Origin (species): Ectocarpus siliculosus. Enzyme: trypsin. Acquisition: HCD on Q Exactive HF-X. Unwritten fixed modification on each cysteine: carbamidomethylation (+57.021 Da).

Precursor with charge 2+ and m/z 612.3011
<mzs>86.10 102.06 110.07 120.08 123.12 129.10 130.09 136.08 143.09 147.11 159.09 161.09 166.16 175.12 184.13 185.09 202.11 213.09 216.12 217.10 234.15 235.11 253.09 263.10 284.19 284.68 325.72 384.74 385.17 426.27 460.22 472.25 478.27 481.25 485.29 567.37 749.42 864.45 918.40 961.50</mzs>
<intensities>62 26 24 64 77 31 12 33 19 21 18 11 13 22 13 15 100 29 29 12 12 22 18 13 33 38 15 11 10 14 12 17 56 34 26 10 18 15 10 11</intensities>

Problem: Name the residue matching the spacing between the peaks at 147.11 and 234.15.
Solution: The interval measures 87.04 and matches serine (S), residue mass 87.03.

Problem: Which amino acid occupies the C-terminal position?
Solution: Lysine, i.e. K.

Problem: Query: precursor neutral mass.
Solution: Take the m/z, subtract 1.00728, multiply what remains by 2, and you get 1222.588 Da.

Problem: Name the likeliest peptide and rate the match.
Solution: FDPDTAVPFSK, confident

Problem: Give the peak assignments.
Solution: y1 (147.11); y2 (234.15); y4 (478.27); y7 (749.42); y8 (864.45); y9 (961.50); y9(2+) (481.25); b2 (263.10); y1-18 (129.10); y1-17 (130.09); y9-18(2+) (472.25); a2 (235.11); int. PDTA (385.17); imm F (120.08)

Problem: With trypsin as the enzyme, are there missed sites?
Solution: No missed sites.

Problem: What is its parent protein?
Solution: Ubiquitin-like domain-containing protein (Esi_0045_0009, D7G1F1), residues 238 to 248.